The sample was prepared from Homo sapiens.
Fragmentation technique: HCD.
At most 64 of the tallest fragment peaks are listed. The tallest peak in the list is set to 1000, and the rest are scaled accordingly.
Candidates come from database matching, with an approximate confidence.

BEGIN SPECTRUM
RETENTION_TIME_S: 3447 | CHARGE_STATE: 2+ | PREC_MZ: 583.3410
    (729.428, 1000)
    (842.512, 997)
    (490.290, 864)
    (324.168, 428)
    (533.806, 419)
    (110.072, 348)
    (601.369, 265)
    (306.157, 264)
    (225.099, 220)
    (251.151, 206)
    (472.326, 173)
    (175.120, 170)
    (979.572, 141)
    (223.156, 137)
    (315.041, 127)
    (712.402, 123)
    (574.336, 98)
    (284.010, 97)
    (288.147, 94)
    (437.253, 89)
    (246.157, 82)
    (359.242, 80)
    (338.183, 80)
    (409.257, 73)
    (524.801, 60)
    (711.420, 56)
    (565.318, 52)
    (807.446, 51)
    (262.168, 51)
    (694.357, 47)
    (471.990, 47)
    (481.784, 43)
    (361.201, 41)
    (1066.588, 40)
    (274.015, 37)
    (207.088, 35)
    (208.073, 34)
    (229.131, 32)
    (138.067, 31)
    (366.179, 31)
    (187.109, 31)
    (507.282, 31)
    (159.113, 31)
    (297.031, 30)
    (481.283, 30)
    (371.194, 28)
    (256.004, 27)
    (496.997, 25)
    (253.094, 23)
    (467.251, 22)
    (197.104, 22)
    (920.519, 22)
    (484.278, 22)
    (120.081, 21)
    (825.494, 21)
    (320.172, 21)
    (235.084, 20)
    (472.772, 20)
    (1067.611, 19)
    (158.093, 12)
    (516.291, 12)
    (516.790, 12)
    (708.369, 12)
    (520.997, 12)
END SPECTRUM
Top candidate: VSHLQELLAR
Est. probability: 99%
Monoisotopic mass: 1164.6615 Da
Precursor error: +5.1 ppm
Matched intensity: 87%
Cleavages seen: 9 of 9
Protein's organism: Homo sapiens
Observed mass: 1164.667 Da
Peak assignments:
m/z 110.072: Imm-H
m/z 158.093: y1-NH3
m/z 159.113: a2
m/z 175.120: y1
m/z 187.109: b2
m/z 197.104: internal-SH-CO
m/z 207.088: internal-SH-H2O
m/z 223.156: internal-HL-CO
m/z 225.099: internal-SH
m/z 229.131: y2-NH3
m/z 246.157: y2
m/z 251.151: internal-HL
m/z 306.157: b3-H2O
m/z 320.172: internal-SHL-H2O
m/z 324.168: b3
m/z 338.183: internal-SHL
m/z 359.242: y3
m/z 371.194: internal-LQE
m/z 409.257: a4
m/z 437.253: b4
m/z 472.326: y4
m/z 481.283: y8-H2O²⁺
m/z 484.278: internal-LQEL
m/z 490.290: y8²⁺
m/z 524.801: y9-H2O²⁺
m/z 533.806: y9²⁺
m/z 574.336: precursor-H2O²⁺
m/z 601.369: y5
m/z 694.357: b6
m/z 711.420: y6-H2O
m/z 712.402: y6-NH3
m/z 729.428: y6
m/z 807.446: b7
m/z 842.512: y7
m/z 920.519: b8
m/z 979.572: y8